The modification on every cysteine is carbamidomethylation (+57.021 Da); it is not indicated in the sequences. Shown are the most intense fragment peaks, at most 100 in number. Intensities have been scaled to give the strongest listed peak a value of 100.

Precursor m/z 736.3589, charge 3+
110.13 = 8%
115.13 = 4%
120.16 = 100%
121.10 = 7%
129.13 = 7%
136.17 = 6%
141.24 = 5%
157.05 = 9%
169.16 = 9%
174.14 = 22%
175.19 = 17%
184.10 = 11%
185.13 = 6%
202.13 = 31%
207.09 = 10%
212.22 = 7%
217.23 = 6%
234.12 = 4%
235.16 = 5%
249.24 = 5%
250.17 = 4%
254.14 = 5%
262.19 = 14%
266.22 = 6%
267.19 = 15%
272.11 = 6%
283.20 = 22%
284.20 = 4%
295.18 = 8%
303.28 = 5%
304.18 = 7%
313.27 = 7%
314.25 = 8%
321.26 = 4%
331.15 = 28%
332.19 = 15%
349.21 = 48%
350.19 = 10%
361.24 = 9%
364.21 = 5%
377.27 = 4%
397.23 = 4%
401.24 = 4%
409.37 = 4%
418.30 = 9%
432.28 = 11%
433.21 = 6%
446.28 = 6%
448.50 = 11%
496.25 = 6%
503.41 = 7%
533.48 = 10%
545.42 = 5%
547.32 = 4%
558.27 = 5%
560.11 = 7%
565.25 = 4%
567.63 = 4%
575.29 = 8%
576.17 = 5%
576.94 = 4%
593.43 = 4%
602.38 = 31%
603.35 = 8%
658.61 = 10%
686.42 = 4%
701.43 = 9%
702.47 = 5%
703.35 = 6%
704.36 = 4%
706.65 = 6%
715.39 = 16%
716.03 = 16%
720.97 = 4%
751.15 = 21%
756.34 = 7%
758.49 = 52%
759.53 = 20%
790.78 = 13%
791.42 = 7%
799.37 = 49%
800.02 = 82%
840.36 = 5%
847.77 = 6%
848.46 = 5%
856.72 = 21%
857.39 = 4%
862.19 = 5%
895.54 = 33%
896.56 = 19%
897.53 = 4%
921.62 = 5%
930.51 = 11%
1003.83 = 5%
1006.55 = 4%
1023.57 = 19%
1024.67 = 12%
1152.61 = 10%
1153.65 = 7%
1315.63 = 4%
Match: NSFFNPANYEQHGVGLASVR, probability 99%
Chemical formula: C98H143N29O30
Precursor error: -0.3 ppm
Matched intensity: 58%
Peak annotations: 120.16 = imm. F | 758.49 = y8 | 799.37 = y15++ | 349.21 = b3 | 895.54 = y9 | 202.13 = b2 | 602.38 = y6 | 331.15 = b3-H2O | 174.14 = a2 | 856.72 = y16++ | 751.15 = y14++ | 759.53 = y8 M+1 | 1023.57 = y10 | 896.56 = y9 M+1 | 175.19 = y1 | 715.39 = y13++ | 1024.67 = y10 M+1 | 448.50 = y9++ | 184.10 = b2-H2O | 432.28 = y4 | 658.61 = y12++ | 350.19 = b3 M+1 | 1152.61 = y11 | 533.48 = y15+++ | 157.05 = y1-H2O | 701.43 = y7 | 361.24 = y3 | 110.13 = imm. H | 603.35 = y6 M+1 | 1153.65 = y11 M+1 | 496.25 = b4 | 136.17 = imm. Y | 702.47 = y7 M+1 | 545.42 = y5 | 1315.63 = y12 | 321.26 = a3 | 1006.55 = y10-NH3

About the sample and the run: organism=Salmonella phage SPN3US. Sample conditions: material: cells; medium: M9CA medium with glucose. Proteins were digested with trypsin. The spectra were recorded on Orbitrap Fusion Lumos. The fragment scans are low resolution (about ±0.5 m/z).